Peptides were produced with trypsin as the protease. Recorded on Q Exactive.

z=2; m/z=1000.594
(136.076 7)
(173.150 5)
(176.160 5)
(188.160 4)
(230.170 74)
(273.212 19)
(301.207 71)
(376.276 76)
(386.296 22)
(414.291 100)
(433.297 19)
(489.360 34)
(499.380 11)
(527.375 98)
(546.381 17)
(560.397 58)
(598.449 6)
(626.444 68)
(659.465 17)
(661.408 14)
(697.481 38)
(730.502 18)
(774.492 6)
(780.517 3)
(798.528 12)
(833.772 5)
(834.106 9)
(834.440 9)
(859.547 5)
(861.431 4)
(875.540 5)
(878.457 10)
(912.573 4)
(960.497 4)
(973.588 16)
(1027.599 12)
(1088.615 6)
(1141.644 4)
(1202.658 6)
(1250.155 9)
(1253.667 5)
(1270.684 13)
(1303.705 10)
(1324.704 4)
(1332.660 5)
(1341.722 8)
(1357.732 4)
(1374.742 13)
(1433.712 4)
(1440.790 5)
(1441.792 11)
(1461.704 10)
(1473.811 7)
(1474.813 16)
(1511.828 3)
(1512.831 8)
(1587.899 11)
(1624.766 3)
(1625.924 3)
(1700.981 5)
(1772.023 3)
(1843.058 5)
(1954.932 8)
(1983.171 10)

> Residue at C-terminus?
K = lysine.

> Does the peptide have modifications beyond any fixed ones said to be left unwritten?
Yes, it bears a TMT 6/10/11-plex tag on the N-terminus and a TMT 6/10/11-plex tag on K15.

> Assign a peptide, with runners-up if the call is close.
[TMT6plex]-AIIVATNDNEAVAIK[TMT6plex]
Estimated confidence: 99%
Next best: nothing close

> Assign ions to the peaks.
b2 at 414.291, b3 at 527.375, y1 at 376.276, whole tag at 230.170, b1 at 301.207, b4 at 626.444, y3 at 560.397, b5 at 697.481, y2 at 489.360, a2 at 386.296, a1 at 273.212, y5 at 730.502, y4 at 659.465, y7 at 973.588, y11 at 1374.742, b10 at 1270.684, b6 at 798.528, b8 at 1027.599, a3 at 499.380, y10 at 1303.705, b11 at 1341.722, y12 at 1473.811, y9 at 1202.658, y8 at 1088.615, a4 at 598.449, b12 at 1440.790, y6 at 859.547, b10-NH3 at 1253.667, b9 at 1141.644, b11-NH3 at 1324.704, b7 at 912.573, b6-H2O at 780.517, b13 at 1511.828